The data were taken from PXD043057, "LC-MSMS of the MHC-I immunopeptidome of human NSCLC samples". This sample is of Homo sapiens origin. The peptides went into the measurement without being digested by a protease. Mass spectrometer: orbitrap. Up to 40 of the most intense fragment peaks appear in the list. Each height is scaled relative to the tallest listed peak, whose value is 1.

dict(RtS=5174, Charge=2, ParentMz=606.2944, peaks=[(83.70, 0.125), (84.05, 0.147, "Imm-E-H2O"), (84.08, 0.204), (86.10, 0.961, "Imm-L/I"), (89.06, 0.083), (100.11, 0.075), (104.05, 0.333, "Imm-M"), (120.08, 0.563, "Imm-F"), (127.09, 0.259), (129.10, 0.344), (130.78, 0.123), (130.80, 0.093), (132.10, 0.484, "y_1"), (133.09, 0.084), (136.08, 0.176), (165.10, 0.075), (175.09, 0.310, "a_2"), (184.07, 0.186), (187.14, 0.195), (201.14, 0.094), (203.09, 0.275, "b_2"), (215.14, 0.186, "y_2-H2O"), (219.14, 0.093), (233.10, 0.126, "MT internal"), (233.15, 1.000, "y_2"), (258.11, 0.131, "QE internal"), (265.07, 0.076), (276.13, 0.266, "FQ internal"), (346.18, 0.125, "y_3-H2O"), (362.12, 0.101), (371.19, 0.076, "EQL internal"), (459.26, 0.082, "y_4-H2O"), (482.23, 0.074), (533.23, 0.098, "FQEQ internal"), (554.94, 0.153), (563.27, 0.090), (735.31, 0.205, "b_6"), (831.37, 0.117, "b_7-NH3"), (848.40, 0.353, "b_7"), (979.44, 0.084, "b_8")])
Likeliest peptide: AMFQEQLMTL (confidence 0.99)
PTMs: none
Chemical formula: C53H86N12O16S2
Theoretical neutral mass: 1210.5726 Da
Explained intensity: 69%
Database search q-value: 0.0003
Protein match: Nuclear mitotic apparatus protein 1 (NUMA1, Q14980)
Protein positions: 829-838
Organism: Homo sapiens
Observed mass: 1210.574 Da
Stretches of unproven order: A1-M2, F3-Q6